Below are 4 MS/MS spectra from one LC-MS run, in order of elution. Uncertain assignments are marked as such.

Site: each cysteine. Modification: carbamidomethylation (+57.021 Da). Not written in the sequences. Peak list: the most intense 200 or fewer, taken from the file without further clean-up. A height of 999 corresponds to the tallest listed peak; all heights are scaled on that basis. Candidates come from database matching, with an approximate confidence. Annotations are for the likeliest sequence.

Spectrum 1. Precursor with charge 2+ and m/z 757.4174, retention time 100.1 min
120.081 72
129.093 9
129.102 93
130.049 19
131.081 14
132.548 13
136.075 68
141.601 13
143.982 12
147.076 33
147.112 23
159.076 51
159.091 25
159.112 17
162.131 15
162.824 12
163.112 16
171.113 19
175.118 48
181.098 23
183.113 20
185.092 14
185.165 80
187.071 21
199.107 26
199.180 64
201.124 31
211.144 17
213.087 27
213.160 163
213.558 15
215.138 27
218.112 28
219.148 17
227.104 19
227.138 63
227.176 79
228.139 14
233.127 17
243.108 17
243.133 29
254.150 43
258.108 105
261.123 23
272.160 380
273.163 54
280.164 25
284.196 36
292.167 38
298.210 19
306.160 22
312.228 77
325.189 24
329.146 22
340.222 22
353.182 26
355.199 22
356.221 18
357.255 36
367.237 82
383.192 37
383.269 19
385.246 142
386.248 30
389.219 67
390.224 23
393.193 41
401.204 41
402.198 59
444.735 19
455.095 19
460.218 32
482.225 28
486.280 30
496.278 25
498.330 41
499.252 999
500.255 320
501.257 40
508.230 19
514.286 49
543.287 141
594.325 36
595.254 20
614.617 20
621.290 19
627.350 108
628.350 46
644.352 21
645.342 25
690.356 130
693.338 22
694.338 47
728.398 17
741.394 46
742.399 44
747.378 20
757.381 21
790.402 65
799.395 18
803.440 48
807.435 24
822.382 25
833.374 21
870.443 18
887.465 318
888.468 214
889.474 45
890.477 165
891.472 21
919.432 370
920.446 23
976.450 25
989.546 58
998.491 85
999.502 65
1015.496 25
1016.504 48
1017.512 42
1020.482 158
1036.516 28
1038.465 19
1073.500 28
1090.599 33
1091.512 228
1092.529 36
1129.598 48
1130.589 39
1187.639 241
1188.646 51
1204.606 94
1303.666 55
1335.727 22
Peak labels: [(130.049, "y(1)-NH3"), (131.081, "a(2)"), (136.075, "Imm-Y"), (147.076, "y(1)"), (159.076, "b(2)"), (218.112, "y(2)"), (254.150, "b(3)-H2O"), (272.160, "b(3)"), (273.163, "b(3) M+1"), (298.210, "int ALL"), (353.182, "int PPSA"), (356.221, "int LLE"), (367.237, "b(4)-H2O"), (385.246, "b(4)"), (386.248, "b(4) M+1"), (389.219, "int PYK"), (390.224, "int PYK M+1"), (402.198, "y(4)"), (482.225, "y(5)-NH3"), (498.330, "b(5)"), (499.252, "y(5)"), (500.255, "y(5) M+1"), (501.257, "y(5) M+2"), (627.350, "y(6)"), (628.350, "y(6) M+1"), (790.402, "y(7)"), (870.443, "y(8)-NH3"), (887.465, "y(8)"), (888.468, "y(8) M+1"), (889.474, "y(8) M+2"), (998.491, "y(9)-H2O"), (999.502, "y(9)-H2O M+1"), (1016.504, "y(9)"), (1017.512, "y(9) M+1"), (1129.598, "y(10)")]
Best candidate: SALLLEPYKPPSAQ, 99%
Modifications: none

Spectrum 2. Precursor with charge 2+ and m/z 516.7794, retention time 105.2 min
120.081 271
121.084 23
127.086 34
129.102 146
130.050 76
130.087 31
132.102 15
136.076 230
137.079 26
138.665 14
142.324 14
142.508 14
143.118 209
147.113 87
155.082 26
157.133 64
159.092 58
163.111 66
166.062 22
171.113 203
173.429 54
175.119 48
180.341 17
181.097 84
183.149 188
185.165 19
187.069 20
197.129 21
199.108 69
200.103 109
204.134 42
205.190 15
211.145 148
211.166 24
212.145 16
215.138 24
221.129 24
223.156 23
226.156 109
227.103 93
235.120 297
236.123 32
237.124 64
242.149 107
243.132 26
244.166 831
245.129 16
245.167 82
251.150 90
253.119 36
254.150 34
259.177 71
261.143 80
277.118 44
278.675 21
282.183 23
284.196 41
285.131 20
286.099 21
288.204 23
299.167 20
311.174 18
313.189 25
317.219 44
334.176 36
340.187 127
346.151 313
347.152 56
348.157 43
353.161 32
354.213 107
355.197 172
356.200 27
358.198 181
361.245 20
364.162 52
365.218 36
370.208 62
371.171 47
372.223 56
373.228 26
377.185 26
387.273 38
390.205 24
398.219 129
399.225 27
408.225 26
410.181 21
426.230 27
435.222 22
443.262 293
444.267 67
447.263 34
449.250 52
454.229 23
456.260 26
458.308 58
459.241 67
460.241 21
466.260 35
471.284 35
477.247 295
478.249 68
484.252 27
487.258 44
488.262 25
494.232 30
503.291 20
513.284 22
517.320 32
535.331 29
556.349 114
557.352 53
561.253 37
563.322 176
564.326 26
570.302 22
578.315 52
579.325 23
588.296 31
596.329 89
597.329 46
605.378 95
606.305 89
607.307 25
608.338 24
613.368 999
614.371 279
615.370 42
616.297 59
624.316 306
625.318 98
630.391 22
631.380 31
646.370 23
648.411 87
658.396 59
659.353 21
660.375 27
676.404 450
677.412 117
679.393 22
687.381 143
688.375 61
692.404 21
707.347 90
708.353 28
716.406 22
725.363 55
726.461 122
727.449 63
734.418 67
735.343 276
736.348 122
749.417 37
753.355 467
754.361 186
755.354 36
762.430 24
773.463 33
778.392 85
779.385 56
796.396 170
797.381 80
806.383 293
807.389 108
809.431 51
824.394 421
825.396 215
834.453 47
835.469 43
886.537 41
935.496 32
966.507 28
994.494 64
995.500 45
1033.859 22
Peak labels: [(120.081, "Imm-F"), (121.084, "Imm-F M+1"), (129.102, "y(1)-H2O"), (130.087, "y(1)-NH3"), (147.113, "y(1)"), (159.092, "Imm-W"), (171.113, "a(2)"), (181.097, "b(2)-H2O"), (199.108, "b(2)"), (204.134, "y(2)"), (317.219, "y(3)"), (687.381, "y(6)"), (834.453, "y(7)"), (935.496, "y(8)")]
Best candidate: PTFPSWLGK, 75%

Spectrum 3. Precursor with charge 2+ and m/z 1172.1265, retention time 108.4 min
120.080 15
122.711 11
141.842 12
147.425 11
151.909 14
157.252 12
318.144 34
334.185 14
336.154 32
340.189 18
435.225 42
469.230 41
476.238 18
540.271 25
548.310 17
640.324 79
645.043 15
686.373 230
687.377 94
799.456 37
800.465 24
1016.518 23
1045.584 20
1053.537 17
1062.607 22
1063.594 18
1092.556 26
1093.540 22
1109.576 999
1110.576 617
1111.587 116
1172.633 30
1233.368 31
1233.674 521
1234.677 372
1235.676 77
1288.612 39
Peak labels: no assignments
Best candidate: unknown

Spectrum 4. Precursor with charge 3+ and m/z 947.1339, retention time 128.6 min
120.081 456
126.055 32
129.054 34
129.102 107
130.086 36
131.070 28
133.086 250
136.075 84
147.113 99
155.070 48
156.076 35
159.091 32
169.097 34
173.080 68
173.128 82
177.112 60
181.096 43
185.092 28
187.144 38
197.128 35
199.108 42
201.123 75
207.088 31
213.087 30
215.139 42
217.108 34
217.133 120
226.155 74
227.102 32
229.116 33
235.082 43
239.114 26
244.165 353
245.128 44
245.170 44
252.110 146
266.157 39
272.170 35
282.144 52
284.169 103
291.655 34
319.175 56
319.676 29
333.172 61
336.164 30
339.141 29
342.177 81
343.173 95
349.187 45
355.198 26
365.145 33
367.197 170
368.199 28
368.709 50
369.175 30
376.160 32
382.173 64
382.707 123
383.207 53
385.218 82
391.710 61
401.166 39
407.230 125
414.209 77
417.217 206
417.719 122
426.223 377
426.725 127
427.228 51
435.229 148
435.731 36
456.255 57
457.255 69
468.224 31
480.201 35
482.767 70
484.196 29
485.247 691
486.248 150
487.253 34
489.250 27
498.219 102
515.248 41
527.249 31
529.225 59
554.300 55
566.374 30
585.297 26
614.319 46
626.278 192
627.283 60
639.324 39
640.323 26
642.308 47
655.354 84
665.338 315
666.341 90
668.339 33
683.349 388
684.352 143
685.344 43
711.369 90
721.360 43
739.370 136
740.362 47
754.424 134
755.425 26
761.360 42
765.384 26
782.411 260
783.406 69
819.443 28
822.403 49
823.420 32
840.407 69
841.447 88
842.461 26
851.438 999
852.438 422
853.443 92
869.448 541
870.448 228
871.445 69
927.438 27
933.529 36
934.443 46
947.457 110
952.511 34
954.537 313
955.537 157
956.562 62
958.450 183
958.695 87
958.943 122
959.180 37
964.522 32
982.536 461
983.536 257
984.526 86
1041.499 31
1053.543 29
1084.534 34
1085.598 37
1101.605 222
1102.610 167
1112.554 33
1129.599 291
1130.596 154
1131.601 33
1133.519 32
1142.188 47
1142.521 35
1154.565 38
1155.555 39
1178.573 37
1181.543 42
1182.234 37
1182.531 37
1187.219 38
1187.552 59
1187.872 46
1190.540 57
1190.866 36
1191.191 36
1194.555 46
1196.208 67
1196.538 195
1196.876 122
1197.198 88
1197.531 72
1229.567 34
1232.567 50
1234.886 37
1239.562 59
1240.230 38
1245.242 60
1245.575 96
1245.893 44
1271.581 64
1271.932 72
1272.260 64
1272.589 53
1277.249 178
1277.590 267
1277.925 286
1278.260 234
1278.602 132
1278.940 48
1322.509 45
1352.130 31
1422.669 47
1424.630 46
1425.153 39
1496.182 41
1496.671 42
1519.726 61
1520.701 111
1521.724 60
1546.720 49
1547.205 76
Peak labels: [(120.081, "Imm-F"), (129.102, "y(1)-H2O"), (130.086, "y(1)-NH3"), (147.113, "y(1)"), (185.092, "b(2)"), (226.155, "y(2)-H2O"), (244.165, "y(2)"), (245.170, "y(2) M+1"), (333.172, "b(6)(2+)"), (355.198, "y(3)-NH3"), (382.707, "b(7)(2+)"), (383.207, "b(7)(2+) M+1"), (417.217, "b(8)-H2O(2+)"), (417.719, "b(8)-H2O(2+) M+1"), (426.223, "b(8)(2+)"), (426.725, "b(8)(2+) M+1"), (427.228, "b(8)(2+) M+2"), (665.338, "b(6)"), (666.341, "b(6) M+1"), (851.438, "b(8)"), (852.438, "b(8) M+1"), (853.443, "b(8) M+2")]
Best candidate: SPFPVHVSEACNPNACRASGRGLQPK isolated at M+3, 45%

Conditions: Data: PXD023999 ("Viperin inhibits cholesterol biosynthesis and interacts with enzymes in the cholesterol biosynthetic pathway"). This sample is of Homo sapiens origin. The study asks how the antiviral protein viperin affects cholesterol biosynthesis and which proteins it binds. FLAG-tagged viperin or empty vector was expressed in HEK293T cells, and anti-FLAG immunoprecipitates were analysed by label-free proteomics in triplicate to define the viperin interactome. Enzyme used for proteolysis: trypsin. These are HCD spectra acquired on Orbitrap Fusion.